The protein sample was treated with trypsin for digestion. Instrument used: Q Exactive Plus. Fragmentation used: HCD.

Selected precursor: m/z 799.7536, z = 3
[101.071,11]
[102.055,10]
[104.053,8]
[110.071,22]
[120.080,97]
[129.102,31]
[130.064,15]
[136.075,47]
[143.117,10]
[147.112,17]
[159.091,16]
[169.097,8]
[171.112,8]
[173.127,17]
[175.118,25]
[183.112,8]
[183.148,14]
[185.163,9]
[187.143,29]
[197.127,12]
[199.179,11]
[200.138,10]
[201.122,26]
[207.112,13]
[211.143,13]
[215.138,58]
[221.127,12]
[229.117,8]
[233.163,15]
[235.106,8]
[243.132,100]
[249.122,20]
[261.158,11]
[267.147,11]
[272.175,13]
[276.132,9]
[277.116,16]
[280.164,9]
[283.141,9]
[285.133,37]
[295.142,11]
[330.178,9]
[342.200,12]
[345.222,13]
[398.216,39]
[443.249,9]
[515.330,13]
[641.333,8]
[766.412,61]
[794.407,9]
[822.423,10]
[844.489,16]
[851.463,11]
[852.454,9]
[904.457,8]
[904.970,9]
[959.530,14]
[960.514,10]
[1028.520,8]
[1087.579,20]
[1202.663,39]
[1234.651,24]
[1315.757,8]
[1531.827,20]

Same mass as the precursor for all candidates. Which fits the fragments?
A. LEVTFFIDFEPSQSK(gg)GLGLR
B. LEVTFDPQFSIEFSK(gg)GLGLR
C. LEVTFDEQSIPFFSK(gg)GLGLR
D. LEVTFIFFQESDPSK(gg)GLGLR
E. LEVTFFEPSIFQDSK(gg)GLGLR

E

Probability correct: 99%
Assignments: 101.071 = imm Q, 102.055 = imm E, 120.080 = imm F, 143.117 = GL-CO internal, 171.112 = GL internal, 173.127 = VT-CO internal, 175.118 = y1+, 183.112 = VT-H2O internal, 201.122 = VT internal, 215.138 = a2+, 221.127 = TF-CO internal, 229.117 = EV internal, 233.163 = IF-CO internal, 243.132 = b2+, 249.122 = TF internal, 261.158 = IF internal, 267.147 = FF-CO internal, 276.132 = FQ internal, 277.116 = FE internal, 295.142 = FF internal, 342.200 = b3+, 345.222 = y3+, 443.249 = b4+, 515.330 = y5+, 766.412 = y13++, 822.423 = y14-NH3++, 844.489 = y7+, 904.457 = y15++, 959.530 = y8+, 1028.520 = y17++, 1087.579 = y9+, 1234.651 = y10+, 1531.827 = y13+